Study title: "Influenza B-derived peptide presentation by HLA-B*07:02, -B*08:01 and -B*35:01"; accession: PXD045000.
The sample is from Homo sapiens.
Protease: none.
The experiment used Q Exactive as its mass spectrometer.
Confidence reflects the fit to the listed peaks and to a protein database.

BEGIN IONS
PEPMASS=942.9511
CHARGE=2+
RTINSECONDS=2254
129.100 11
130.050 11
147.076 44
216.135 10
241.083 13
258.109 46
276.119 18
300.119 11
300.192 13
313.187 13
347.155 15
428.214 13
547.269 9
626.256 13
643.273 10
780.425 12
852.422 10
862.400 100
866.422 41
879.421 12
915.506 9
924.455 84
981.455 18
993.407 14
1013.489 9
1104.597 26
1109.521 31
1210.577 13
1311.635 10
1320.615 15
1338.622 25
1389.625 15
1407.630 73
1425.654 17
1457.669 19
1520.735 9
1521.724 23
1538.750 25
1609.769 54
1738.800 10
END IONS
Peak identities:
1407.630 b15-H2O+
1609.769 b17+
258.109 y2-H2O+
147.076 y1+
1109.521 b12+
1538.750 b16+
1338.622 b14+
1521.724 b16-NH3+
1457.669 y15+
981.455 b10+
276.119 y2+
1425.654 b15+
347.155 y3+
1320.615 b14-H2O+
313.187 internal-PSK
1210.577 b13+
428.214 b4+
130.050 y1-NH3+
300.119 b3+
216.135 internal-SK
852.422 b9+
1738.800 b18+
547.269 y5+
1520.735 b16-H2O+
Leading candidate: DPSKPGGNVEGATQSLAEQ
ID confidence: 0.99
Precursor error: +0.8 ppm; Intensity explained: 58%; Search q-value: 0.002; Protein match: Sequestosome-1 (SQSTM1, Q13501); Protein positions: 292-310; Taxon: Homo sapiens; Residues the ladder does not order: D1-S3, P5-V9, G11-A12